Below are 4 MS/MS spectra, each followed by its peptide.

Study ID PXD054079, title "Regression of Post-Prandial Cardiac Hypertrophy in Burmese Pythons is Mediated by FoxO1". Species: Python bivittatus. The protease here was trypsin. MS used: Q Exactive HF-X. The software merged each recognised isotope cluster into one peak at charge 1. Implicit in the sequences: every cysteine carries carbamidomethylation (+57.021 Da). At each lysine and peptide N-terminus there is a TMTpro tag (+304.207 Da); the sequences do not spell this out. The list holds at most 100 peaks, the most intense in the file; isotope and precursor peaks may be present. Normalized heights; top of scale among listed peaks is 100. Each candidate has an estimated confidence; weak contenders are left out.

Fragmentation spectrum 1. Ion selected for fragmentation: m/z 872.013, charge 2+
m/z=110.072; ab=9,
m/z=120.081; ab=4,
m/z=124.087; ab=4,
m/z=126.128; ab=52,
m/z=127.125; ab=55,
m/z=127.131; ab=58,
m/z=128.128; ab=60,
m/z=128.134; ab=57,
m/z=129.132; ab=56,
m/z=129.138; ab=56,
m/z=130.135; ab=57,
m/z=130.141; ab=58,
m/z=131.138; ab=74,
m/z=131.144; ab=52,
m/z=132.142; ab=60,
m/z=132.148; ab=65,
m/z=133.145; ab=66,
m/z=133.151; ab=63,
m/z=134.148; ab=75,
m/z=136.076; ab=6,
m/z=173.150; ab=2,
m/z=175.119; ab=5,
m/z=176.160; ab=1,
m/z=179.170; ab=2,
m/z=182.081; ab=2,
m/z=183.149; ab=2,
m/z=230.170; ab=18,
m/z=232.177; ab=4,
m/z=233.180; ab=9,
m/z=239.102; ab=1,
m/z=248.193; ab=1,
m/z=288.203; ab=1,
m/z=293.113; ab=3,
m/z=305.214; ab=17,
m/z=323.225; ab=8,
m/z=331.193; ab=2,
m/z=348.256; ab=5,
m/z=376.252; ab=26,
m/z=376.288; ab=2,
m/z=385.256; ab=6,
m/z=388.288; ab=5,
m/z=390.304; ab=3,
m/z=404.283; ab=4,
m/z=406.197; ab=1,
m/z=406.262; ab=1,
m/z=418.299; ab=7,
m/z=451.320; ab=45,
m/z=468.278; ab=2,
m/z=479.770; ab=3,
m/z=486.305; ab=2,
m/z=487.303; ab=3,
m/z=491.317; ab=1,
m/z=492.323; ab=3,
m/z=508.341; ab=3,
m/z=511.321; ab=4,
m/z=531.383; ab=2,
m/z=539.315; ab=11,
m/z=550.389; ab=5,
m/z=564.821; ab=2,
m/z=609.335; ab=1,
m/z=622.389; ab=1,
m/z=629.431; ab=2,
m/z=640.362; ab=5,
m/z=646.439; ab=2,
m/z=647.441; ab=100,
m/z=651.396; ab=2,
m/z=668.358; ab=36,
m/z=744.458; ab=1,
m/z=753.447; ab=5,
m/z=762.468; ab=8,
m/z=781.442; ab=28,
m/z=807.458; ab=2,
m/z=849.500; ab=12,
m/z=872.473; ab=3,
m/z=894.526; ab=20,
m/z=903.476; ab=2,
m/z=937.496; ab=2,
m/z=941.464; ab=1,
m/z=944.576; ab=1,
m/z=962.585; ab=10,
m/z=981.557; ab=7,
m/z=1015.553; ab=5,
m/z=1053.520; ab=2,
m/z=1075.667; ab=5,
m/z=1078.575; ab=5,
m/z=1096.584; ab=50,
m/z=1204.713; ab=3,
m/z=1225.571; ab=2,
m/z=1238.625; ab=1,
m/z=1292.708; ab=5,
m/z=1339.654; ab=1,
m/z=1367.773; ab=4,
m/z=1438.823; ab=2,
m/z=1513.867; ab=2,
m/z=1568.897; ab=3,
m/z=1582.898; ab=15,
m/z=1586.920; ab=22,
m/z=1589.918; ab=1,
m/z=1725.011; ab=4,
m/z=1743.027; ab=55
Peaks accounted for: y1 +K (451.32), y2 +V (550.39), y3 +P (647.44), y4 +D (762.47), y5 +S (849.50), y6 +L (962.59), y7 +I (1075.67), y8 +E (1204.71), y9 +Y (1367.77), b1 +A (376.25), b2 +Y (539.32), b3 +E (668.36), b4 +I (781.44), b5 +L (894.53), b6 +S (981.56), b7 +D (1096.58), b9 +PV (1292.71), y3-H2O (629.43), y4-H2O (744.46), y6-H2O (944.58), b7-H2O (1078.58), a1 (348.26), a2 (511.32), a3 (640.36), a4 (753.45), p (1743.03), internal YE (293.11), internal YEI (406.20), Imm-Y (136.08), tag ion (305.21), reporter (126.13), reporter (127.13), reporter (127.13), reporter (128.13), reporter (128.13), reporter (129.13), reporter (129.14), reporter (130.14), reporter (130.14), reporter (131.14), reporter (131.14), reporter (132.14), reporter (132.15), reporter (133.15), reporter (133.15), reporter (134.15)
Putative peptide: AYEILSDPVK [99%]
Calculated mass: 1742.0111 Da | Backbone bonds with an ion: 9 of 9 | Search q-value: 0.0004 | From protein: DnaJ homolog subfamily C member 2 (DNAJC2, A0A9F2PMY2) | Protein's organism: Python bivittatus | Stretches of unproven order: none

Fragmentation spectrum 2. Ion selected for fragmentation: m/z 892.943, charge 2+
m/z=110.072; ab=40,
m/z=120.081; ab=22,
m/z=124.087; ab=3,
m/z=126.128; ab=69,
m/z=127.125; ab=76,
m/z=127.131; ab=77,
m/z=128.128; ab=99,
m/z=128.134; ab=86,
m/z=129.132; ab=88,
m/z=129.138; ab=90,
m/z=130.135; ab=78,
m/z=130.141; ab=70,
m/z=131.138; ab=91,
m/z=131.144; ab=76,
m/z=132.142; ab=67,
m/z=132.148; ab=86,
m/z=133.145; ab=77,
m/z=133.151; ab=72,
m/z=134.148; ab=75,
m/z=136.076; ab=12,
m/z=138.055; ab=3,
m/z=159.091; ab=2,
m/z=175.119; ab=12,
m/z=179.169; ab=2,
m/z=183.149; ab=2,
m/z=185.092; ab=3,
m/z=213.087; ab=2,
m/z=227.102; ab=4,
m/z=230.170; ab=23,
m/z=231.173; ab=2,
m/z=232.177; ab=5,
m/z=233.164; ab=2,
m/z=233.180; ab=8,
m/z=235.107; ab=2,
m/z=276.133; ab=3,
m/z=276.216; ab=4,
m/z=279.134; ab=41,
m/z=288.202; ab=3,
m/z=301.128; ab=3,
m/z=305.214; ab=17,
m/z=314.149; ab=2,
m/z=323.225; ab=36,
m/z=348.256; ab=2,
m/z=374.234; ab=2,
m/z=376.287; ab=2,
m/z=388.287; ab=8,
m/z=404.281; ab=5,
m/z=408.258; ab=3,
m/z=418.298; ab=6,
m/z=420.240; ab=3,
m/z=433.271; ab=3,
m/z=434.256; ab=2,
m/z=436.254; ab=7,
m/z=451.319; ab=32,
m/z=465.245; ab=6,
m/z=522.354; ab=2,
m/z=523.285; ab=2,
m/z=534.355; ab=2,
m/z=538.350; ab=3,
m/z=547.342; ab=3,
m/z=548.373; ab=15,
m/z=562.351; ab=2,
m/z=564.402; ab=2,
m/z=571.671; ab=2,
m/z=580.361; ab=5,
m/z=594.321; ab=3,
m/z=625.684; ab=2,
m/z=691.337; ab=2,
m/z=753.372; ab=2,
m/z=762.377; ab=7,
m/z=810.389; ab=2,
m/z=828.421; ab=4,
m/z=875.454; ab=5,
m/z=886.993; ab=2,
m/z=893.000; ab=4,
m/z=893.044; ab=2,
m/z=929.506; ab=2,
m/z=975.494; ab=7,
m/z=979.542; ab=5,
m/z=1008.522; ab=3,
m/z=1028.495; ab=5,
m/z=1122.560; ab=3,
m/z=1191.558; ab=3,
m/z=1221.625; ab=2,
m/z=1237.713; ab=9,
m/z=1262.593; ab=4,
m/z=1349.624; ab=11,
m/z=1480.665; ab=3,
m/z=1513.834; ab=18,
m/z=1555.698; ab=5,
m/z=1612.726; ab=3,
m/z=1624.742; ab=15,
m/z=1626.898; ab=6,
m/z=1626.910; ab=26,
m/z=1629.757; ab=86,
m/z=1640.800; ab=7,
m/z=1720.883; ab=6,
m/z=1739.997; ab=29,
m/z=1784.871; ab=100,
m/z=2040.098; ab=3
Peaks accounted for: y1 +R (175.12), y6 (810.39), y8 +AF (1028.50), y9 +Y (1191.56), y10 +A (1262.59), y11 +S (1349.62), b1 +M (436.25), b2 +S (523.29), b3 +A (594.32), b5 +YA (828.42), b6 +F (975.49), b7 +F (1122.56), b8 +V (1221.63), a1 (408.26), p (1784.87), Imm-F (120.08), Imm-Y (136.08), tag ion (305.21), reporter (126.13), reporter (127.13), reporter (127.13), reporter (128.13), reporter (128.13), reporter (129.13), reporter (129.14), reporter (130.14), reporter (130.14), reporter (131.14), reporter (131.14), reporter (132.14), reporter (132.15), reporter (133.15), reporter (133.15), reporter (134.15)
Putative peptide: MSAYAFFVQTCR [90%]
Calculated mass: 1783.8710 Da | Backbone bonds with an ion: 9 of 11 | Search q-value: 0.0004 | From protein: High mobility group protein B3 (HMGB3, A0A9F2R5V1) | Protein's organism: Python bivittatus | Stretches of unproven order: Q9-C11

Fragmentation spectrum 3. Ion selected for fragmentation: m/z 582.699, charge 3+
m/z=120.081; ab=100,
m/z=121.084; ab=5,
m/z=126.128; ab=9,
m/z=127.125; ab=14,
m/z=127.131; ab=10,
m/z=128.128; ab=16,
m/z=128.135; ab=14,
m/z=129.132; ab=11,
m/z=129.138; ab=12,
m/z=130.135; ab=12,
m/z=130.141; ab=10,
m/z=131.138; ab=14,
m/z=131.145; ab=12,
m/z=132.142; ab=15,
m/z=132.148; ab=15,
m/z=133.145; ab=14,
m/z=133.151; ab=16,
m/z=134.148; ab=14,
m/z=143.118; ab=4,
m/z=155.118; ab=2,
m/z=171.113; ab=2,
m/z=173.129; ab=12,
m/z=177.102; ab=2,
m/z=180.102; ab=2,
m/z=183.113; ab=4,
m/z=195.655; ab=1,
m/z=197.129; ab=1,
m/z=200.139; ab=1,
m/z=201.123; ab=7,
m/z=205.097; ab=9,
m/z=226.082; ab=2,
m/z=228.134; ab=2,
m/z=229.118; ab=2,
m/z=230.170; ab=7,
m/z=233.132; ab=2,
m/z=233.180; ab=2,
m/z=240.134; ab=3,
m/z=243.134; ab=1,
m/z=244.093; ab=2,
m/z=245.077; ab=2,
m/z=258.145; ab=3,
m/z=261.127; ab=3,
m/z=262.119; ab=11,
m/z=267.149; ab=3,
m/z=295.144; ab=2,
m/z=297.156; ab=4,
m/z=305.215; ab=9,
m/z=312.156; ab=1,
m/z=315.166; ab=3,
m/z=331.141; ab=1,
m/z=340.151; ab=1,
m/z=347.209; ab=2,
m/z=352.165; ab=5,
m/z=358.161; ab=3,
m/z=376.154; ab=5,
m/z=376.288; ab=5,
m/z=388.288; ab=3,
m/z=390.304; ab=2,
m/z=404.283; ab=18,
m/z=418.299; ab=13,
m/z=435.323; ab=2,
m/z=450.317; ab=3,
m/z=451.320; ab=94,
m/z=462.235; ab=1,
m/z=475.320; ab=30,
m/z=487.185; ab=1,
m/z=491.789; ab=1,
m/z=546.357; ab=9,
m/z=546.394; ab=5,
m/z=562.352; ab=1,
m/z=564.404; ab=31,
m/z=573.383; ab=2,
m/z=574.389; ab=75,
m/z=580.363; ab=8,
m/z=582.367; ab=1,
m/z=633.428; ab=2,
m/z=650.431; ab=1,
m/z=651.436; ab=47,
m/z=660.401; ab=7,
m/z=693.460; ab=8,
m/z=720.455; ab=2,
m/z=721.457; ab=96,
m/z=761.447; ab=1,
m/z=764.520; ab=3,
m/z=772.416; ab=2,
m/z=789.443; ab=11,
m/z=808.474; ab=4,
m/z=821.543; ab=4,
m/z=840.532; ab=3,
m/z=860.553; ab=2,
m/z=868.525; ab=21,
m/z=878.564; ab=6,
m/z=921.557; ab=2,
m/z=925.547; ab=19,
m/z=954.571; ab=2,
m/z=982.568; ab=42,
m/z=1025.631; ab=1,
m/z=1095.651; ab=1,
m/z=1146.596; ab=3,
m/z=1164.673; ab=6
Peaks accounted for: y1 +K (451.32), y2 +I (564.40), y3 +S (651.44), y4 +L (764.52), y5 +G (821.54), y6 +G (878.56), y7 +F (1025.63), b1 +V (404.28), b2 +A (475.32), b3 +V (574.39), b4 +F (721.46), b5 +F (868.53), b6 +G (925.55), b7 +G (982.57), b8 +L (1095.65), y3-H2O (633.43), y6-H2O (860.55), b9-H2O (1164.67), a1 (376.29), a3 (546.39), a4 (693.46), a5 (840.53), a7 (954.57), internal AV-CO (143.12), internal AV (171.11), internal LS-CO (173.13), internal FG-CO (177.10), internal LS-H2O (183.11), internal LS (201.12), internal FG (205.10), internal GGL (228.13), internal GLS-H2O (240.13), internal GLS (258.15), internal FGG (262.12), internal FF-CO (267.15), internal FF (295.14), internal GGLS (315.17), internal FFG (352.17), Imm-F (120.08), tag ion (305.22), reporter (126.13), reporter (127.13), reporter (127.13), reporter (128.13), reporter (128.14), reporter (129.13), reporter (129.14), reporter (130.14), reporter (130.14), reporter (131.14), reporter (131.15), reporter (132.14), reporter (132.15), reporter (133.15), reporter (133.15), reporter (134.15), Imm-F isotope (121.08)
Putative peptide: VAVFFGGLSIK [99%]
Calculated mass: 1745.0737 Da | Backbone bonds with an ion: 10 of 10 | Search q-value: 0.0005 | From protein: RNA helicase (DDX39B, A0A9F2R747) | Protein's organism: Python bivittatus | Stretches of unproven order: none

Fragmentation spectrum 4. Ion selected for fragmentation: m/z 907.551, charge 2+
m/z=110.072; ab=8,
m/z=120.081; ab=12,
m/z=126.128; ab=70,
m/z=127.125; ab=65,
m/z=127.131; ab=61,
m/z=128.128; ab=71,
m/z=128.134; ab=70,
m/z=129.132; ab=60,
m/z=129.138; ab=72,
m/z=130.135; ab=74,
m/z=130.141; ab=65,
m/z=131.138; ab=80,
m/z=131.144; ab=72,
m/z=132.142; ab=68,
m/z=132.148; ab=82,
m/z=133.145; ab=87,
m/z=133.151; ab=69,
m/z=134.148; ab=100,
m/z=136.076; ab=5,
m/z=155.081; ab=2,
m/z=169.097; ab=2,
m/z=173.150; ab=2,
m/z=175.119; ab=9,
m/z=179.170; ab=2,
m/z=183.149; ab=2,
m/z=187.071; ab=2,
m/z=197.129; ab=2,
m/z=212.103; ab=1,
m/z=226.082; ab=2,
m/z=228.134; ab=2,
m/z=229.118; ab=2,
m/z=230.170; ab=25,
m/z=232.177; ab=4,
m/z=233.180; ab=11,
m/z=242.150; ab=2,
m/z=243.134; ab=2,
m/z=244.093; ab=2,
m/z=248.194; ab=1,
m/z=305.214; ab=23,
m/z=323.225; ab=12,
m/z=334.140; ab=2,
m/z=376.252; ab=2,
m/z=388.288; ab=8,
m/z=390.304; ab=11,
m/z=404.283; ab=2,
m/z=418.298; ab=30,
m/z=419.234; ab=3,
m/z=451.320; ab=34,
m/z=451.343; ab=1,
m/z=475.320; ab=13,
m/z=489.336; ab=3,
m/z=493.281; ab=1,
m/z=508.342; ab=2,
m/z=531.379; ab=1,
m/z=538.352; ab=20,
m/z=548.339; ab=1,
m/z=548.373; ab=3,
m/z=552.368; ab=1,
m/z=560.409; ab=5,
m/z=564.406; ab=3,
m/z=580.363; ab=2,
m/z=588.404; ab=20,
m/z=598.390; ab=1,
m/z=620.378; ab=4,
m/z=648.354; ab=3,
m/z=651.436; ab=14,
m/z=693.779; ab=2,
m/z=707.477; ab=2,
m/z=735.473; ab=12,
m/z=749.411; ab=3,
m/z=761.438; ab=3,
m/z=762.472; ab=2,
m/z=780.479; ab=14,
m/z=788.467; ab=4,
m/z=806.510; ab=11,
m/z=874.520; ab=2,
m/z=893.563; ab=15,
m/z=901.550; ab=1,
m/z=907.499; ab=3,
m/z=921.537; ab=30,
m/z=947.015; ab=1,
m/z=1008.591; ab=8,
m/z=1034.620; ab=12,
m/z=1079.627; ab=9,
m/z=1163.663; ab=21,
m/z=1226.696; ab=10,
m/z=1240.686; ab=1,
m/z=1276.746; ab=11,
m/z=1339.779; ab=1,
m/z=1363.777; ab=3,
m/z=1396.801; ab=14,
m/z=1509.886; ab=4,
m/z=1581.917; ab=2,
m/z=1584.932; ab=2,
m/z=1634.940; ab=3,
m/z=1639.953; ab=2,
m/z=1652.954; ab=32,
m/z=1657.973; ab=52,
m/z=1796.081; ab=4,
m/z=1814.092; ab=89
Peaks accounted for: y1 +K (451.32), y2 +S (538.35), y3 +L (651.44), y4 +E (780.48), y5 +I (893.56), y6 +D (1008.59), y7 +A (1079.63), y8 +F (1226.70), y9 +L (1339.78), y10 +G (1396.80), b1 +I (418.30), b2 +G (475.32), b3 +L (588.40), b4 +F (735.47), b5 +A (806.51), b6 +D (921.54), b7 +I (1034.62), b8 +E (1163.66), b9 +L (1276.75), b10 +S (1363.78), y4-H2O (762.47), a1 (390.30), a3 (560.41), a4 (707.48), p (1814.09), internal AD (187.07), internal DI (229.12), internal IE (243.13), internal FAD (334.14), Imm-F (120.08), tag ion (305.21), reporter (126.13), reporter (127.13), reporter (127.13), reporter (128.13), reporter (128.13), reporter (129.13), reporter (129.14), reporter (130.14), reporter (130.14), reporter (131.14), reporter (131.14), reporter (132.14), reporter (132.15), reporter (133.15), reporter (133.15), reporter (134.15)
Putative peptide: IGLFADIELSK [99%]
Calculated mass: 1813.0846 Da | Backbone bonds with an ion: 10 of 10 | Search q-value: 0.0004 | From protein: Plastin-3 (PLS3, A0A9F2PLN9) | Protein's organism: Python bivittatus | Stretches of unproven order: none